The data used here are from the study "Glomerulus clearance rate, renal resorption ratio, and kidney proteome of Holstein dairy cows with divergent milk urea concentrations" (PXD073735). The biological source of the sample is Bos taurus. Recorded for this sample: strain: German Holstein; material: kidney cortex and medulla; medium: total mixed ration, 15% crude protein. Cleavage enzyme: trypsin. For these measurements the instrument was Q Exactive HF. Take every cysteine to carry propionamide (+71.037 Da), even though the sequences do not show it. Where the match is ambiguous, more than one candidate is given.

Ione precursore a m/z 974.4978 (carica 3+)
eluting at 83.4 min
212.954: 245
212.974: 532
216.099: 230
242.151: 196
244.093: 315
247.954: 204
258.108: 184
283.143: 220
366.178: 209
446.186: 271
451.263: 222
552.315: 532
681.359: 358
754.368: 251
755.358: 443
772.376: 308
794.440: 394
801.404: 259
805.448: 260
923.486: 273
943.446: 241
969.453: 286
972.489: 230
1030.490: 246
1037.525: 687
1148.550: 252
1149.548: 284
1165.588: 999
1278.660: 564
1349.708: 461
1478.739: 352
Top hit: QSTEVNIITSQELEAIQNEIETYLR
Confidence in the match: secure
Molecular formula: C125H205N33O47
Monoisotopic mass: 2920.4666 Da
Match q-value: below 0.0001
Protein: Purine nucleoside phosphorylase LACC1 (LACC1, E1BM13)
Measured neutral mass: 2920.472 Da
Ion assignments:
216.099: b2
242.151: internal-IQ
244.093: internal-NE
258.108: internal-QE
446.186: b4
451.263: y3
552.315: y4
681.359: y5
754.368: b7-H2O
755.358: b7-NH3
772.376: b7
794.440: y6
923.486: y7
1037.525: y8
1148.550: y9-NH3
1149.548: y9-NH3 isotope
1165.588: y9
1278.660: y10
1349.708: y11
1478.739: y12